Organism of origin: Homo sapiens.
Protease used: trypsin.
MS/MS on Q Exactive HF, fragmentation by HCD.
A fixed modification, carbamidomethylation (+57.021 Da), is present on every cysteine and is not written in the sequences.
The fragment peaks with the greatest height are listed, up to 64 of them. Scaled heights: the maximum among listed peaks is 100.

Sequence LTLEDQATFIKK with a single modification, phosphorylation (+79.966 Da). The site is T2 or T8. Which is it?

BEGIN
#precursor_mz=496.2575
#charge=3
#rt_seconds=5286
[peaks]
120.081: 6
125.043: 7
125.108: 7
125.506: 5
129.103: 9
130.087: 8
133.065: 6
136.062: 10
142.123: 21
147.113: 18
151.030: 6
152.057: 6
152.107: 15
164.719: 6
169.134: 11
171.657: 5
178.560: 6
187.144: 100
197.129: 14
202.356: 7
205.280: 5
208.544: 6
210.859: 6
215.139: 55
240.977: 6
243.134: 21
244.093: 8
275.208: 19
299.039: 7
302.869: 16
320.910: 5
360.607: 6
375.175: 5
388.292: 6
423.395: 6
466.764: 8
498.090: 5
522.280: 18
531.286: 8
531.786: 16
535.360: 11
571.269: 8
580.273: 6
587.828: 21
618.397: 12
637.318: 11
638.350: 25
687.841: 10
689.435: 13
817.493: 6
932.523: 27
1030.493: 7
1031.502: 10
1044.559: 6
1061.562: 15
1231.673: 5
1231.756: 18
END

Placement on T8 fits b2 at 215.139, y9++ at 580.273 and y8 at 1030.493; placement on T2 does not. T8 is the site: LTLEDQAT(ph)FIKK.

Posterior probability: 99%
Annotation:
* 147.11 = y1
* 275.21 = y2
* 388.29 = y3
* 535.36 = y4
* 1030.49 = y8
* 580.27 = y9++
* 215.14 = b2
* 129.10 = y1-H2O
* 130.09 = y1-NH3
* 618.40 = y5-H3PO4
* 689.44 = y6-H3PO4
* 817.49 = y7-H3PO4
* 932.52 = y8-H3PO4
* 466.76 = y8-H3PO4++
* 1061.56 = y9-H3PO4
* 531.29 = y9-H3PO4++
* 571.27 = y9-H2O++
* 587.83 = y10-H3PO4++
* 638.35 = y11-H3PO4++
* 197.13 = b2-H2O
* 187.14 = a2
* 243.13 = LE internal
* 244.09 = DQ internal
* 120.08 = imm. F